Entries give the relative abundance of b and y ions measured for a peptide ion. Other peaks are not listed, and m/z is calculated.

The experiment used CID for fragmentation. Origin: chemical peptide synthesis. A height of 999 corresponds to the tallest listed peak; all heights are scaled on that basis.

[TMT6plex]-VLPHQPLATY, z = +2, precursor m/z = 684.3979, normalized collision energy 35
283.129	10	y2
329.239	40	b1
354.166	20	y3
402.750	400	b5^2
442.323	150	b2
451.276	70	b6^2
507.819	490	b7^2
539.375	10	b3
543.337	759	b8^2
564.303	579	y5
593.861	220	b9^2
676.434	270	b4
692.361	20	y6
804.493	999	b5
926.473	60	y8
1014.630	10	b7
1039.557	20	y9
1085.667	20	b8

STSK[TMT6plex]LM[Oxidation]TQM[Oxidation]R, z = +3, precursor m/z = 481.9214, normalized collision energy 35
175.119	92	y1
189.087	131	b2
225.610	13	y3^2
276.119	26	b3
317.192	105	b4^2
322.154	79	y2
349.652	105	y5^2
373.734	171	b5^2
406.194	342	y6^2
447.252	434	b6^2
450.213	394	y3
497.776	39	b7^2
551.261	959	y4
561.805	53	b8^2
584.823	368	y7^2
628.339	999	y8^2
633.377	250	b4
635.323	145	b9^2
678.862	26	y9^2
698.296	486	y5
746.461	79	b5
811.380	197	y6

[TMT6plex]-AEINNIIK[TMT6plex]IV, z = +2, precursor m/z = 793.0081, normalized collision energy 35
301.207	51	b1
430.250	203	b2
543.334	102	b3
588.428	237	y3
657.377	85	b4
677.927	999	b8^2
701.512	186	y4
734.469	626	b9^2
771.420	152	b5
814.596	51	y5
884.504	220	b6
928.639	68	y6
997.588	186	b7
1042.682	169	y7
1155.766	119	y8
1284.809	85	y9

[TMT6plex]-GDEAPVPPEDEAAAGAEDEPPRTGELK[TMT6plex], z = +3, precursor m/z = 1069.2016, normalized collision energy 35
376.276	130	y1
402.219	240	b2
466.790	20	y6^2
489.360	90	y2
515.316	20	y7^2
531.261	260	b3
563.843	819	y8^2
602.298	310	b4
618.402	10	y3
628.364	460	y9^2
675.424	50	y4
685.878	70	y10^2
699.351	140	b5
750.399	20	y11^2
776.472	60	y5
785.917	30	y12^2
798.419	759	b6
814.428	80	y13^2
849.947	80	y14^2
885.465	60	y15^2
895.472	20	b7
920.984	170	y16^2
985.505	420	y17^2
1029.625	30	y7
1043.019	130	y18^2
1107.540	60	y19^2
1121.568	40	b9
1126.678	270	y8
1156.066	120	y20^2
1204.593	999	y21^2
1215.567	30	b22^2
1236.595	180	b10
1254.127	70	y22^2
1255.721	190	y9
1266.090	10	b23^2
1294.601	10	b24^2
1302.653	599	y23^2
1338.172	310	y24^2
1359.122	180	b25^2
1365.637	60	b11
1370.748	50	y10
1402.693	240	y25^2
1415.664	40	b26^2
1436.674	30	b12
1460.207	30	y26^2
1499.790	30	y11
1507.711	50	b13
1570.827	20	y12
1578.749	40	b14
1627.849	80	y13
1635.770	10	b15
1698.886	60	y14
1706.807	10	b16
1769.923	20	y15
1835.850	30	b17
1840.960	20	y16
1950.877	280	b18
1970.003	20	y17

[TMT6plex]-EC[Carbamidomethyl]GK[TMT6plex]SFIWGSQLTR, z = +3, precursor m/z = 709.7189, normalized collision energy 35
259.158	33	y4^2
331.185	100	y6^2
359.213	133	b1
467.265	166	b4^2
480.767	33	y8^2
510.781	233	b5^2
517.309	33	y4
519.243	100	b2
576.265	33	b3
584.315	733	b6^2
604.341	67	y5
640.857	999	b7^2
661.363	466	y6
733.897	233	b8^2
762.408	166	b9^2
804.957	200	y12^2
805.924	200	b10^2
847.442	500	y7
869.953	533	b11^2
884.972	599	y13^2
926.495	333	b12^2
960.526	233	y8
977.019	500	b13^2
1107.595	100	y9
1194.627	100	y10
1280.707	33	b7

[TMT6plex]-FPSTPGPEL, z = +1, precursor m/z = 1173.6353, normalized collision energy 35
358.197	200	y3
377.239	200	b1
415.219	30	y4
474.291	330	b2
512.271	669	y5
561.323	170	b3
613.319	190	y6
662.371	999	b4
700.351	649	y7
759.424	10	b5
797.404	559	y8
816.445	180	b6
913.498	20	b7
1042.541	709	b8

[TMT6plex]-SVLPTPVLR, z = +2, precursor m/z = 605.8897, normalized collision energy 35
175.119	90	y1
288.203	30	y2
317.202	270	b1
341.716	20	y6^2
387.271	10	y3
398.258	70	y7^2
416.271	490	b2
484.324	90	y4
529.355	949	b3
585.372	130	y5
626.407	30	b4
682.425	999	y6
727.455	490	b5
795.509	539	y7
824.508	10	b6
894.577	300	y8
923.576	400	b7
1036.660	370	b8